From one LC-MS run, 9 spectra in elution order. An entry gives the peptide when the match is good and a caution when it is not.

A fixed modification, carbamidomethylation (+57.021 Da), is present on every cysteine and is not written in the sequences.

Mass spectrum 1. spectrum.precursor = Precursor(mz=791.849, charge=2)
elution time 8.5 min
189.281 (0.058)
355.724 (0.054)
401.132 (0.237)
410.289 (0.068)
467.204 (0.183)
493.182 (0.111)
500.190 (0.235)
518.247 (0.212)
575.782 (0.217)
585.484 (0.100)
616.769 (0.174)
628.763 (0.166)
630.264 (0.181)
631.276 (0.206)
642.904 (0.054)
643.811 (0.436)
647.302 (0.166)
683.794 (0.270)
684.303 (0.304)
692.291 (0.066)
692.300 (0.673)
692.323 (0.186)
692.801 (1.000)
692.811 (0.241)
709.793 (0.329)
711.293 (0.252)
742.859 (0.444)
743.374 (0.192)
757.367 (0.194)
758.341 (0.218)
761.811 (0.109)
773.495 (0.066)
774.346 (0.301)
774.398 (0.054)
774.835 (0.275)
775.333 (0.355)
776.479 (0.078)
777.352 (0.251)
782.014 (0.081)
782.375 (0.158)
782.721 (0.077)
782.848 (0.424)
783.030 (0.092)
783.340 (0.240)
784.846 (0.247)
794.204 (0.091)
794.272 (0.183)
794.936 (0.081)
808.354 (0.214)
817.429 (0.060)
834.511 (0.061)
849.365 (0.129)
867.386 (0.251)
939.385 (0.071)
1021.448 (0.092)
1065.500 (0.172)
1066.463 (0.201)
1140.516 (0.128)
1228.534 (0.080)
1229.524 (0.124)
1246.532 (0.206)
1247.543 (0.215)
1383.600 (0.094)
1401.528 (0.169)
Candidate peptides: {"AQHEDQVEQY[+79.9663]KK": "probable, 90%"}
Calculated mass: 1581.6825 Da
Peak identities:
y10++ isotope	692.801
y10++	692.300
parent-H3PO4++	742.859
parent-H2O++	782.848
y5+	775.333
b11-H2O++	709.793
y10-NH3++	683.794
parent-NH3++	783.340
internal QY[+79.9663]K	500.190
y9+ isotope	1247.543
b7+	808.354
y3+	518.247
y9+	1246.532
y9-NH3+	1229.524
y10+	1383.600
y9-H2O+	1228.534

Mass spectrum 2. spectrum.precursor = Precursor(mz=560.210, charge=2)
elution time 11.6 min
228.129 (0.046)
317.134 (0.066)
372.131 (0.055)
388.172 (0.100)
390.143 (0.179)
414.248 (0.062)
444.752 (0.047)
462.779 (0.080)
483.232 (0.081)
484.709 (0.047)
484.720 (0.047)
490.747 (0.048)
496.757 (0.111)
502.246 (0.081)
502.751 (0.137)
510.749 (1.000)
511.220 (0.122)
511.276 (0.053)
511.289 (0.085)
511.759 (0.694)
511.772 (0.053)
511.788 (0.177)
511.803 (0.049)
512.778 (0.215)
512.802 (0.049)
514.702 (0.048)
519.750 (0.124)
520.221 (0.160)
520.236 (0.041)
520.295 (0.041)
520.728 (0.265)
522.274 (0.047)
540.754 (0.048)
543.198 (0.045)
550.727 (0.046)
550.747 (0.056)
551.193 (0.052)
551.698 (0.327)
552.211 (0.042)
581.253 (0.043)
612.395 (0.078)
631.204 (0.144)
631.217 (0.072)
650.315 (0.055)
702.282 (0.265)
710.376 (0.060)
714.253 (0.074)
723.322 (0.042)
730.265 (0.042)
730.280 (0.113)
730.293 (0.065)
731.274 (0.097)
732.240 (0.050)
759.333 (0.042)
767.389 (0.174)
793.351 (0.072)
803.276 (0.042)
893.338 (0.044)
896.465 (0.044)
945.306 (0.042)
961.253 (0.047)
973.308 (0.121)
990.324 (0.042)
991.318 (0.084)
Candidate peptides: {"RCAY[+79.9663]VY[+79.9663]K": "confident, 99%"}
Calculated mass: 1118.4021 Da
Peak identities:
parent-NH3++	551.698
a5+	702.282
y2+	390.143
b4+	631.204
parent-H3PO4++	511.220
b6+	973.308
b5+	730.280
b3+	388.172
b2+	317.134
y2-H2O+	372.131
parent-H2O++	551.193
y4+	732.240
y5+	803.276
a6+	945.306

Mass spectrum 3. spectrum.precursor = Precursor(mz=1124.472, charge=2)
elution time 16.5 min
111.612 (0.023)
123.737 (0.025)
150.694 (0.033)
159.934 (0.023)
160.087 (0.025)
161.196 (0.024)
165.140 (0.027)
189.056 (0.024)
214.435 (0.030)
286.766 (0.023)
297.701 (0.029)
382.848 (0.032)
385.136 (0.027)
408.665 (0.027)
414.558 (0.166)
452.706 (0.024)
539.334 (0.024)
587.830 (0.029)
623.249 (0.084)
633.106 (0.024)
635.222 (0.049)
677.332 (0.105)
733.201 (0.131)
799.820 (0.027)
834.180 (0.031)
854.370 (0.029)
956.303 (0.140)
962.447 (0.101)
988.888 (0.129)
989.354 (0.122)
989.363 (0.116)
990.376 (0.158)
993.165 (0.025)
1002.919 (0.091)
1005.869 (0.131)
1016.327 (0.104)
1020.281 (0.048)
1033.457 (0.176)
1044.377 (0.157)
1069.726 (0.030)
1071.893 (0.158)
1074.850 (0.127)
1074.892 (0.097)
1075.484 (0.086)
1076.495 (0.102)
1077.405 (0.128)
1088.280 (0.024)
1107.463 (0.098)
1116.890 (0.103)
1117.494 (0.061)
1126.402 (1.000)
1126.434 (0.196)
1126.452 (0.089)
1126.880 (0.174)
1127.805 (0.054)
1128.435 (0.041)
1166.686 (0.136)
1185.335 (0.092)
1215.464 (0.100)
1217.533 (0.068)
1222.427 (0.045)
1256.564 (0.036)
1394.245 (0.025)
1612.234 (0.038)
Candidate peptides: {"GHTDTEGRPPS[+79.9663]PPPTST[+79.9663]PEK": "unlikely, 30%", "GHTDTEGRPPS[+79.9663]PPPTS[+79.9663]TPEK": "unlikely, 15%", "GHTDTEGRPPS[+79.9663]PPPT[+79.9663]STPEK": "unlikely, 5%"}
Peak identities (best match):
y9+	1033.457
b11+	1215.464
parent-H3PO4++	1075.484
b6-H2O+	623.249
b11-H3PO4+	1117.494
b8+	854.370

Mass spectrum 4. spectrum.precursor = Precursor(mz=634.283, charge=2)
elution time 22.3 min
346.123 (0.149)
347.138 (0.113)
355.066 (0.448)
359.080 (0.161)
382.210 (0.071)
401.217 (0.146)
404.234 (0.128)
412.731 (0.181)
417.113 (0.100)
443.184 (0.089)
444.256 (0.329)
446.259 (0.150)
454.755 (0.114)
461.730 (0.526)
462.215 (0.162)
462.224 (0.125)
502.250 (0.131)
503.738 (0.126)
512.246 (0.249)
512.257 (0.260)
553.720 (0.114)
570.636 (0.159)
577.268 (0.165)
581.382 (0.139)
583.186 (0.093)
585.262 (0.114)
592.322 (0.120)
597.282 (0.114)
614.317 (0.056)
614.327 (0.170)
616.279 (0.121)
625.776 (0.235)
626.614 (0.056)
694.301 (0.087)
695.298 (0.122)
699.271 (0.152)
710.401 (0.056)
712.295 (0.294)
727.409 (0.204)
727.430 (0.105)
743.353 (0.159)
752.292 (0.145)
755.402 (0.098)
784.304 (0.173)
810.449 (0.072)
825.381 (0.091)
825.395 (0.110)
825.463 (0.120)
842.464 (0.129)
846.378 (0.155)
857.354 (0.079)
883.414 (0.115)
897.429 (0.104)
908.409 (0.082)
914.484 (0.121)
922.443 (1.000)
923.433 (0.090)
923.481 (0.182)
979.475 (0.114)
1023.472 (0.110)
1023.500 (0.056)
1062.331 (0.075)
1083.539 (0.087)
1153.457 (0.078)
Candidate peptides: {"DETPLST[+79.9663]PTAR": "possible, 60%", "DETPLS[+79.9663]TPTAR": "unlikely, 35%"}
Peak identities (best match):
y8+	922.443
y8++	461.730
y4+	444.256
y6+	712.295
y9++	512.246
parent-NH3++	625.776
y7-H3PO4+	727.409
y8-H3PO4++	412.731
y6-H3PO4+	614.327
b3+	346.123
y9-NH3++	503.738
y7+	825.381
b4+	443.184
y6-H2O+	694.301
y9+	1023.500

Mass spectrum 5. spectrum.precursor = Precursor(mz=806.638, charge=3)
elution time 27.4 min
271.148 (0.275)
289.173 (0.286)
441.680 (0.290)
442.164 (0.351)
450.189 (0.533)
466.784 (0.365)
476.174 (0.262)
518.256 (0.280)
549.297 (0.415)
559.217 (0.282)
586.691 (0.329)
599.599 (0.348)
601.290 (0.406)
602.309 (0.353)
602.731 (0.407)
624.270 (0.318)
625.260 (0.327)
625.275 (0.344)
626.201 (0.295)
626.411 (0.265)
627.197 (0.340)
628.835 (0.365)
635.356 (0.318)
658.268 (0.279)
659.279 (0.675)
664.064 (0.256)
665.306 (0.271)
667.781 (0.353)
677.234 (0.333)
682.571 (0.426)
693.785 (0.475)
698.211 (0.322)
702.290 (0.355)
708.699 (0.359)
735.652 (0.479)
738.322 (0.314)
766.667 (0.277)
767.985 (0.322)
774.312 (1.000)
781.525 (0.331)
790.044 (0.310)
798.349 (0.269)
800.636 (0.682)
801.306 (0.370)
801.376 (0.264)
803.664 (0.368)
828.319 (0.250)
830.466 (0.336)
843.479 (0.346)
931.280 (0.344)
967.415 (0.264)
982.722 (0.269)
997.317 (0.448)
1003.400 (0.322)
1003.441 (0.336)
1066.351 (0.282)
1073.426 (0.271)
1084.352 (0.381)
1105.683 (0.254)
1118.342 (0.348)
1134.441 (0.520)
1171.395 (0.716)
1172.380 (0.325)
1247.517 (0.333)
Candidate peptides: {"RDDIEDGDSMISSATS[+79.9663]DT[+79.9663]GSAK": "unlikely, 20%", "RDDIEDGDSMISSAT[+79.9663]S[+79.9663]DTGSAK": "unlikely, 20%", "RDDIEDGDSMISSATS[+79.9663]DTGS[+79.9663]AK": "unlikely, 20%", "RDDIEDGDSMISSATSDT[+79.9663]GS[+79.9663]AK": "unlikely, 10%"}
Peak identities (best match):
y11+	1171.395
parent-H2O+++	800.636
b12-NH3++	659.279
b10+	1134.441
y9+	997.317
y10+	1084.352
b13-H2O++	702.290
b12++	667.781
b11+	1247.517
b9+	1003.400
b11++	624.270
b10-NH3++	559.217
y10-H2O+	1066.351
y11-H3PO4+	1073.426
y8-H3PO4+	828.319

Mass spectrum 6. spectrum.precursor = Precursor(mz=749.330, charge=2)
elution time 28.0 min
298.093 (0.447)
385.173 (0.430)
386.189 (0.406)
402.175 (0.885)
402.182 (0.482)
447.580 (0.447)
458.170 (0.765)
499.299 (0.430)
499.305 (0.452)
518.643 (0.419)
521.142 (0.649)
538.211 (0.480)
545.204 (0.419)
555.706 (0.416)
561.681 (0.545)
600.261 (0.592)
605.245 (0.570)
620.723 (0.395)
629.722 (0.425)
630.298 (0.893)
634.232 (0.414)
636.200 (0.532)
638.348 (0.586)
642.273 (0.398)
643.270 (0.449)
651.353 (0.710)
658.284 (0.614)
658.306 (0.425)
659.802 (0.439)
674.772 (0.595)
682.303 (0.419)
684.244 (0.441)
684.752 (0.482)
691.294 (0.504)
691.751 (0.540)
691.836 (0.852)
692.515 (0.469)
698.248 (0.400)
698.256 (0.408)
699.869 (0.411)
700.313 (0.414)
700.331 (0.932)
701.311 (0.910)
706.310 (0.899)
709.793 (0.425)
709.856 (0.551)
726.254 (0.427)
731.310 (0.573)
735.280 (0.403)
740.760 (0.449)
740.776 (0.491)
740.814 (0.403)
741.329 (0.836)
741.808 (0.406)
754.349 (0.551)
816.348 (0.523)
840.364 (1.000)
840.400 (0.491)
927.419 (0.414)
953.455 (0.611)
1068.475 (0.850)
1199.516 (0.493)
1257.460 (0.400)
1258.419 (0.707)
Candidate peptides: {"SPNMDISSS[+79.9663]PNIR": "possible, 60%", "SPNMDISS[+79.9663]SPNIR": "unlikely, 20%", "SPNMDIS[+79.9663]SSPNIR": "unlikely, 10%"}
Peak identities (best match):
y7+	840.364
parent-H3PO4++	700.331
y9+	1068.475
b6+	658.284
y8+	953.455
y10++	600.261
y10+	1199.516
y4+	499.299
b5+	545.204
parent-NH3++	740.814

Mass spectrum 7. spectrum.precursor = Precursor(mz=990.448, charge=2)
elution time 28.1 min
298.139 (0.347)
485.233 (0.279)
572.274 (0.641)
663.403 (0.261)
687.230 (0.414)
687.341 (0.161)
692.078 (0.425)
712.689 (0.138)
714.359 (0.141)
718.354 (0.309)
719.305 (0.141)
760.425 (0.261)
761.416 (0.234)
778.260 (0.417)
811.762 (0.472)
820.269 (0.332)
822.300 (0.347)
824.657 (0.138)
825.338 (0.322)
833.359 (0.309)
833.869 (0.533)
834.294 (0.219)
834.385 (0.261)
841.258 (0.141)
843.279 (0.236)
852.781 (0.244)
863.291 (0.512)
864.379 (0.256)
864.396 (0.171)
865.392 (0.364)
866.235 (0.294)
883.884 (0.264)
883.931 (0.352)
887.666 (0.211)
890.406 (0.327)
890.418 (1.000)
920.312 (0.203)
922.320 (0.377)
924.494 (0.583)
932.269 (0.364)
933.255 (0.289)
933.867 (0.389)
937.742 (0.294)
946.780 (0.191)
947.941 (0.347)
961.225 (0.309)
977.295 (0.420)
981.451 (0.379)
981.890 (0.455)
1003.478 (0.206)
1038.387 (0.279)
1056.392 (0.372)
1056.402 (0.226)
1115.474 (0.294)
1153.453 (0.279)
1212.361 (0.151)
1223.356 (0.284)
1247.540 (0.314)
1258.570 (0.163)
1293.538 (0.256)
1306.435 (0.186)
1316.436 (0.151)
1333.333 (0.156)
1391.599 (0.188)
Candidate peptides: {"NVTPNSY[+79.9663]AEPLAAPGGGER": "likely, 70%", "NVTPNS[+79.9663]YAEPLAAPGGGER": "unlikely, 15%"}
Peak identities (best match):
y6+	572.274
y10+	924.494
parent-H2O++	981.451
b3-NH3+	298.139
y16++	833.359
b9-H2O+	1038.387
b10+	1153.453
y17++	883.884
b9+	1056.402
b13-NH3+	1391.599
y8+	714.359
y14-NH3++	719.305

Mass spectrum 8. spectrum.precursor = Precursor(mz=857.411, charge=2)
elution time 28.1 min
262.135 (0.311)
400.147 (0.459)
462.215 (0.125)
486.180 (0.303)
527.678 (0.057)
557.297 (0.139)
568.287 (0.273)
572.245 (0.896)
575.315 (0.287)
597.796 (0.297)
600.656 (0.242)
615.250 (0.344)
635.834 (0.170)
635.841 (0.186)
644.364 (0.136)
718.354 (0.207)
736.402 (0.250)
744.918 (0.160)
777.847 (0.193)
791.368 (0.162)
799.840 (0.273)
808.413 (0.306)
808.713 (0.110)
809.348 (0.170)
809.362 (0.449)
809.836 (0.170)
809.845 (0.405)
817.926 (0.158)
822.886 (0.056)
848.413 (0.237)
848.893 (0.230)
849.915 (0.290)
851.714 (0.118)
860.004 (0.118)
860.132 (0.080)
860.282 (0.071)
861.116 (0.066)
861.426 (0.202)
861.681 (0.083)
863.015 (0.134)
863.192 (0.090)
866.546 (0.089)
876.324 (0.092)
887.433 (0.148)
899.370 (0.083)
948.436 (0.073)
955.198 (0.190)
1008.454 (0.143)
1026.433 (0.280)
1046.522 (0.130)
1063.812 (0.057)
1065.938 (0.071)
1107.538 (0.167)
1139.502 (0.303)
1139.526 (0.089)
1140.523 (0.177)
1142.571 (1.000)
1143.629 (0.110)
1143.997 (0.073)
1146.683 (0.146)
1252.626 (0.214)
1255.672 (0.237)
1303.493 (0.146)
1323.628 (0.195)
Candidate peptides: {"Y[+79.9663]SLKPNDQILAEDK": "probable, 90%", "YS[+79.9663]LKPNDQILAEDK": "unlikely, 10%"}
Calculated mass: 1712.8022 Da
Peak identities (best match):
y10+	1142.571
b4+	572.245
y2+	262.135
parent-H3PO4++	808.413
b9+	1139.502
y5+	575.315
b8+	1026.433
parent-H2O++	848.413
parent-NH3++	848.893
b11+	1323.628
y11++	635.834
y5-H2O+	557.297
y4+	462.215

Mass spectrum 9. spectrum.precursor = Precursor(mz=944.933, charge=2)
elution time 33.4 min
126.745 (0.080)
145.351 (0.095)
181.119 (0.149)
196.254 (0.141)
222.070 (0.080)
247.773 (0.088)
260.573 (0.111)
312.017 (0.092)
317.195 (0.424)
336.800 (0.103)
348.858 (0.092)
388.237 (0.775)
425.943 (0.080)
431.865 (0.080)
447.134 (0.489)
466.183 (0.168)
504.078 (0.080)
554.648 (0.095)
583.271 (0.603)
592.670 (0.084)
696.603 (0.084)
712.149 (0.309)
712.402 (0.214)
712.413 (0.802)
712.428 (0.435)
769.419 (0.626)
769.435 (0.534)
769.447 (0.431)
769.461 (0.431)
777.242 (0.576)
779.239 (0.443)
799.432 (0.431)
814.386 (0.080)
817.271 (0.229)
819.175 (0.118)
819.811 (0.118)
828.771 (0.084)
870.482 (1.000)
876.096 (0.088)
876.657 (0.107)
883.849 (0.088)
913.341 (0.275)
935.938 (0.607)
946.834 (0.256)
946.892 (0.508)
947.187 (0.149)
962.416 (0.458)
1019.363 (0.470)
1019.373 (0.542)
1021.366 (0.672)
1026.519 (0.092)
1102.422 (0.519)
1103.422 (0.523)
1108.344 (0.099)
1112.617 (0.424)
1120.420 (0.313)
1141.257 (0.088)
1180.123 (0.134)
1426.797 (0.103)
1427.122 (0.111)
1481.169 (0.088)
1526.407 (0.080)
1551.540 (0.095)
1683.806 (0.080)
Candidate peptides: {"FY[+79.9663]EAGEELTGPGAVAAAR": "probable, 90%"}
Calculated mass: 1887.8404 Da
Peak identities:
y10+	870.482
y8+	712.413
y4+	388.237
parent-H2O++	935.938
b6+	777.242
b8+	1019.373
y9+	769.435
b9-H2O+ isotope	1103.422
b9-H2O+	1102.422
y3+	317.195
y12+	1112.617
b9+	1120.420

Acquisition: The sample was taken from Homo sapiens. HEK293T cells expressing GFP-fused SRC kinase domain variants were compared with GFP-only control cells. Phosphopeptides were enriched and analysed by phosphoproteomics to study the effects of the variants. Experimental condition: strain: HEK293T; material: cell lysate; extract: TiO2 phosphopeptide enrichment. Proteins were cut into peptides with trypsin.